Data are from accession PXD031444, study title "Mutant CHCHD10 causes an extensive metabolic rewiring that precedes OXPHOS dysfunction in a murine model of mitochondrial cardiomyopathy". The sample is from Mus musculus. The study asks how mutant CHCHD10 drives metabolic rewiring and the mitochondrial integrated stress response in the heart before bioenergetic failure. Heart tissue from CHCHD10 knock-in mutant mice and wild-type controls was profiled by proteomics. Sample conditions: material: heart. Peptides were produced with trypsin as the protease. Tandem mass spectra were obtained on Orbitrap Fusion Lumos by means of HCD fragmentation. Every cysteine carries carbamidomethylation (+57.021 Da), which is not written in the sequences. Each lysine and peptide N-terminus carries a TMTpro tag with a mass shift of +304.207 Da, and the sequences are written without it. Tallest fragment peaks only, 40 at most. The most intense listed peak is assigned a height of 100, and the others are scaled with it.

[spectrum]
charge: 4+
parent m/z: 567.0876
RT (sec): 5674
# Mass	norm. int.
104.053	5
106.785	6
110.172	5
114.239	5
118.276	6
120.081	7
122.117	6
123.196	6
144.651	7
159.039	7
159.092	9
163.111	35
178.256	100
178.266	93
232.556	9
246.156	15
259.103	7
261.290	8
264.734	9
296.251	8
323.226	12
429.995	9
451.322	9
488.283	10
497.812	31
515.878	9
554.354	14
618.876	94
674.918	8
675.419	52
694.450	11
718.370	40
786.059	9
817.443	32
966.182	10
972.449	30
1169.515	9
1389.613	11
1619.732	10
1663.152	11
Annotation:
246.156: y2
488.283: y4
718.370: y6
817.443: y7
497.812: b3^2
554.354: b4^2
618.876: b5^2
675.419: b6^2
Likeliest peptide: KQELELVVTELEAR
Match confidence: 99%
Molecular formula: C88[13C]14H175N21[15N]4O31
Calculated monoisotopic mass: 2264.3237 Da
Precursor mass error: -1.1 ppm
Backbone bonds with an ion: 8 of 13
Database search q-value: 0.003
Protein match: Myosin-14 (Myh14, Q6URW6)
Measured neutral mass: 2264.321 Da